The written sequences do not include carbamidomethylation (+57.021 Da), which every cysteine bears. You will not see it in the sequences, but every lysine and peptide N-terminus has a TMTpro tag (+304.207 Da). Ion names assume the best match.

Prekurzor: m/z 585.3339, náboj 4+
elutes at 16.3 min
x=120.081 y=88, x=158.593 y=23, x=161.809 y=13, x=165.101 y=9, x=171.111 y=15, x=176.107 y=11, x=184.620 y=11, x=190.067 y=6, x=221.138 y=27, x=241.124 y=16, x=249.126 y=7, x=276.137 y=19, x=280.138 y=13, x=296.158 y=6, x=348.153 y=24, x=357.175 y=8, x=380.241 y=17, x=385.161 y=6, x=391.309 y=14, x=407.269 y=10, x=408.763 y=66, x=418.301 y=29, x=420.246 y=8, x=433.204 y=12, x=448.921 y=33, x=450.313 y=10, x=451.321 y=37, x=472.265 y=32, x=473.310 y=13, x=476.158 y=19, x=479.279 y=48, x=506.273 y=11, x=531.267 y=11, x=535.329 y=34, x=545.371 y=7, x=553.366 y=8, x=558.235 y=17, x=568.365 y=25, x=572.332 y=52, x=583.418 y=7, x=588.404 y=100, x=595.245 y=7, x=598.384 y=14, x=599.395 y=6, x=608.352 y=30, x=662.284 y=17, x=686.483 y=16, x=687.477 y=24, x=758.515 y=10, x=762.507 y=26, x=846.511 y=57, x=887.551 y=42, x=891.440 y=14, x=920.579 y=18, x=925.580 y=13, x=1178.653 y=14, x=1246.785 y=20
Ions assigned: 451.32: y1 +K, 598.38: y2 +F, 846.51: y4 +FT, 1178.65: y7 +GFQ, 418.30: b1 +I, 588.40: b3 +GL, 687.48: b4 +V, 887.55: b6 +EA, 479.28: y5-17^2, 120.08: F immonium
Likeliest peptide: IGLVEALCGFQFTFK 99%
Mods: only the fixed ones; Chemical formula: C98[13C]14H174N20[15N]4O27S; Theoretical neutral mass: 2337.3052 Da; Mass error: +0.6 ppm; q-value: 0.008; Protein match: DnaJ homolog subfamily A member 2 (DNAJA2, O60884); Protein's organism: Homo sapiens

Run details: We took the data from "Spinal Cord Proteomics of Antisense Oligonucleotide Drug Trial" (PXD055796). This one is from Homo sapiens. Experimental condition: run type: fraction series; material: spinal cord tissue; extract: high-pH reversed-phase peptide fraction; fraction: 54. Digestion enzyme: trypsin. Measured on Orbitrap Astral (HCD).